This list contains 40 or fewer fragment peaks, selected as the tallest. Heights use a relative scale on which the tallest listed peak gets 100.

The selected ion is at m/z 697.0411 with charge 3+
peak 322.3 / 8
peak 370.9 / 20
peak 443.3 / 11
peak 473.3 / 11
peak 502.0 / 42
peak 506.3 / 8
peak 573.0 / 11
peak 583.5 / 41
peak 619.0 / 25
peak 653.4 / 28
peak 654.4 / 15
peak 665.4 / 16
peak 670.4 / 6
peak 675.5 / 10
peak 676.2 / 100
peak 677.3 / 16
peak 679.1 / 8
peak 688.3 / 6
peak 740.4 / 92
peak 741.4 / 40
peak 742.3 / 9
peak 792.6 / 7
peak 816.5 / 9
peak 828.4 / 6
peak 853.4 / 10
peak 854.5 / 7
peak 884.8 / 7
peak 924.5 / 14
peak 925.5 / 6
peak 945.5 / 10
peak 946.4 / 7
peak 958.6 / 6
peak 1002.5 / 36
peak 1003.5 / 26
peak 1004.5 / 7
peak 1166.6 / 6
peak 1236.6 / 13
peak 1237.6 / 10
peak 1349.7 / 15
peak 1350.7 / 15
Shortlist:
- [TMT6plex]-NVPIYEGYALPHAIM[Oxidation]R - confident, 98%
Modifications: a TMT 6/10/11-plex tag on the N-terminus and oxidation on M15 | Monoisotopic mass: 2088.1029 Da | Mass error: -0.7 ppm | Backbone bonds with an ion: 11 of 15 | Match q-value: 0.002 | Measured neutral mass: 2088.101 Da | Order taken from the database: N1-V2, P3-I4, P11-H12, M15-R16
Peak labels: 740.4 y6, 502.0 b7++, 583.5 b8++, 741.4 y6 iso1, 1002.5 b7, 653.4 b4, 1003.5 b7 iso1, 619.0 b9++, 370.9 y6++, 1350.7 b10 iso1, 1349.7 b10, 654.4 b4 iso1, 924.5 y8, 1236.6 b9, 473.3 b6++, 573.0 y10++, 443.3 b2, 675.5 b10++, 1237.6 b9 iso1, 853.4 y7, 945.5 b6, 816.5 b5, 506.3 y4, 946.4 b6 iso1, 792.6 b12++, 854.5 y7 iso1, 884.8 b14++, 828.4 b13++, 925.5 y8 iso1

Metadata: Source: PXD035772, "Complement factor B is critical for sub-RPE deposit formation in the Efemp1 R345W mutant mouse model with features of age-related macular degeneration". Sample from Mus musculus. Proteolysis: trypsin. Acquisition details: instrument Orbitrap Fusion Lumos, fragmentation CID. Fragments were measured at unit resolution, so match them within 0.5 m/z.